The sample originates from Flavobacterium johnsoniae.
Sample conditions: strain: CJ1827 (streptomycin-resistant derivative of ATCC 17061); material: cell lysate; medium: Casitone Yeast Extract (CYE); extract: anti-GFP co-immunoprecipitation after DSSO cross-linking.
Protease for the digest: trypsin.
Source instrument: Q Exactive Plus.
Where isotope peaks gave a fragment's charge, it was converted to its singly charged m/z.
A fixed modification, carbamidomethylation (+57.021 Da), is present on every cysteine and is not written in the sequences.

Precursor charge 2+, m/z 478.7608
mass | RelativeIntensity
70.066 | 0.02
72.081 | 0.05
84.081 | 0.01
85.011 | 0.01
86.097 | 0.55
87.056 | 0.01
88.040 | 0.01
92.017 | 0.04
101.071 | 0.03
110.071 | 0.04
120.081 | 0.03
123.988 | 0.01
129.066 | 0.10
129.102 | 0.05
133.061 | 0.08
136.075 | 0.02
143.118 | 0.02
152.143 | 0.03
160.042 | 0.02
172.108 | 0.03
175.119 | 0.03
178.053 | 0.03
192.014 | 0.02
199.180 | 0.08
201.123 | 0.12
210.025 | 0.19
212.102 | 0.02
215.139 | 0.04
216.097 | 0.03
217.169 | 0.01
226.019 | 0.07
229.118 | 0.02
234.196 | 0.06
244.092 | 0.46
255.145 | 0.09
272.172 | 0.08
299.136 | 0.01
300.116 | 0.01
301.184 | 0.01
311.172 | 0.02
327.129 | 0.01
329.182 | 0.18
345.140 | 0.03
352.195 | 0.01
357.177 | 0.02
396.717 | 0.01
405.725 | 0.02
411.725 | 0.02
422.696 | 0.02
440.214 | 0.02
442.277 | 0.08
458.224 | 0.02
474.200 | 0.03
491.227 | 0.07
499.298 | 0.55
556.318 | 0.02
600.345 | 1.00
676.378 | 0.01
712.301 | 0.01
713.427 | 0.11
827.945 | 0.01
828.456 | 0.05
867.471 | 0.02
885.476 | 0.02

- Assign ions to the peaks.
  175.119 y1
272.172 y2
442.277 y4
499.298 y5
600.345 y6
713.427 y7
828.456 y8
885.476 y9
129.066 b2
244.092 b3
357.177 b4
458.224 b5
255.145 y2-NH3
405.725 y8-H2O++
867.471 y9-H2O
440.214 b5-H2O
101.071 a2
216.097 a3
329.182 a4
201.123 int DI-CO
215.139 int IT
229.118 int DI
70.066 immonium P
86.097 immonium L/I
88.040 immonium D

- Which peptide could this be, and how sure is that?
  - AGDITGGLPR (confidence 99%)